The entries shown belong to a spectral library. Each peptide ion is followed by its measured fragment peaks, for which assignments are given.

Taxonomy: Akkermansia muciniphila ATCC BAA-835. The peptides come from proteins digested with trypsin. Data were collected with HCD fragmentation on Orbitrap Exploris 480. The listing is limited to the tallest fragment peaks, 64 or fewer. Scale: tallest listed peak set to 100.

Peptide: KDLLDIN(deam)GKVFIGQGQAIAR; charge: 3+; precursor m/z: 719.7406
110.071(9)
120.081(17) = F immonium
129.102(52)
136.075(7)
156.077(6)
157.133(7)
175.119(12) = y1
201.123(8) = int DL-CO
226.119(10) = b2-H2O
227.102(5) = b2-NH3
229.117(7) = int DL
233.165(11)
244.129(11) = b2
246.156(5) = y2
283.138(5)
301.150(5) = int N(deam)GK
342.204(6) = int DLL
357.214(13) = b3
430.278(7) = y4
442.303(5) = a4
457.235(7)
470.297(11) = b4
475.253(6)
535.318(6)
540.311(6) = b10-H2O++
547.288(6)
549.315(11) = b10++
558.337(6) = y5
572.310(7)
574.320(6)
585.324(19) = b5
608.850(9)
615.357(29) = y6
622.848(7) = b11++
660.372(10)
665.393(10)
670.407(5)
672.889(12) = y13++
694.369(8)
698.406(19) = b6
713.734(5) = parent-H2O+++
714.064(11) = parent-NH3+++
716.417(4)
730.403(14) = y14++
743.415(16) = y7
781.931(7)
783.413(6) = y8-NH3
786.945(12) = y15++
800.437(100) = y8
813.435(8) = b7
844.461(16) = y16++
870.460(8) = b8
887.479(5)
888.479(7)
901.005(9) = y17++
913.522(38) = y9
957.543(8) = y18++
998.551(10) = b9
1015.056(10) = y19++
1015.558(15) = y19++ isotope
1016.046(5)
1060.590(41) = y10
1159.656(14) = y11
1459.812(4) = y14
Confidence in the match: very high

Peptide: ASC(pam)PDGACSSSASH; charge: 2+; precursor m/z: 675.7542
104.017(5)
110.071(18) = H immonium
113.071(8)
113.158(4)
129.102(18)
130.032(6)
147.059(54)
147.073(5)
156.077(16) = y1
175.119(11)
185.092(5) = int PD-CO
210.087(13)
213.087(4) = int PD
225.099(4) = y2-H2O
234.091(4)
235.120(5)
243.109(7) = y2
244.165(7)
254.114(4)
262.151(32)
286.153(4)
287.117(5)
315.112(64) = b3-H2O
324.168(6)
333.122(8) = b3
341.143(4) = int PDGA
371.204(4)
401.180(30) = y4
423.717(4)
444.151(4)
472.217(6)
488.210(6) = y5
490.231(8)
509.699(37) = y11++
544.307(8)
547.262(12)
575.242(12) = y6
587.715(4) = y12-H2O++
596.720(25) = y12++
612.318(4)
630.320(4)
640.296(6)
641.311(4)
645.828(13)
657.335(34)
658.318(38)
667.340(4)
669.677(10)
670.008(10)
670.344(8)
678.251(20) = y7
749.293(4) = y8
801.428(4)
806.310(21) = y9
845.307(5)
851.936(8)
882.923(4)
891.444(5)
891.928(6)
921.326(13)
936.465(4)
1000.379(11) = y11-H2O
1018.390(100) = y11
1072.394(5)
Confidence in the match: high